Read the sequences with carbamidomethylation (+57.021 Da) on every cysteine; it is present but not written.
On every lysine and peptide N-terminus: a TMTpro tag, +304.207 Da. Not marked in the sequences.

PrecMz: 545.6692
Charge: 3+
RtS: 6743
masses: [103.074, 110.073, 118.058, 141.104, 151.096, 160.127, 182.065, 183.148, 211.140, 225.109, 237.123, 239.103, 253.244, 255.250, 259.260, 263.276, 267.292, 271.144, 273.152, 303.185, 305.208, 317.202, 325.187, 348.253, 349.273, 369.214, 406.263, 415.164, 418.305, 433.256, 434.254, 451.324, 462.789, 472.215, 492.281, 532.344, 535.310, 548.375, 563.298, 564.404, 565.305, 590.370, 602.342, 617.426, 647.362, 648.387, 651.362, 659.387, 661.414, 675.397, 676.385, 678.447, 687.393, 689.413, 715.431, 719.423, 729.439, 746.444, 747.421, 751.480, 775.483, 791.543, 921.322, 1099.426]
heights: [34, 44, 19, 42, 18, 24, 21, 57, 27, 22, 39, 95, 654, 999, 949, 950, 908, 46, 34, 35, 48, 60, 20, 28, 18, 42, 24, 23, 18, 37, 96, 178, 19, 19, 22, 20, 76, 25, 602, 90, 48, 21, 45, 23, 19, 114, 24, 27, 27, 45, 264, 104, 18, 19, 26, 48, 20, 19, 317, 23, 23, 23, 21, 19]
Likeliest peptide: EEIAPINLK
Confidence: very strong, 99%
Calculated mass: 1633.9900 Da
Precursor mass error: -2.6 ppm
Explained intensity: 25%
Cleavages seen: 8 of 8
Residues the ladder does not order: none
Marked peaks: internal-PIN 325.187, a1 406.263, b1 434.254, y1 451.324, a2 535.310, b2 563.298, y2 564.404, a3 648.387, y3-NH3 661.414, b3 676.385, y3 678.447, a4 719.423, b4 747.421, y4 791.543

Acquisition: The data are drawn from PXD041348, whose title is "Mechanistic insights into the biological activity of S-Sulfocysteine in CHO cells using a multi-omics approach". The sample material stems from Cricetulus griseus. Recorded for this sample: run type: fraction series; strain: CHO-K1 GS; material: cells; extract: tryptic peptides, high pH reversed-phase fraction; fraction: fraction 2. Digestion protease: trypsin. Analysis was carried out on timsTOF Pro.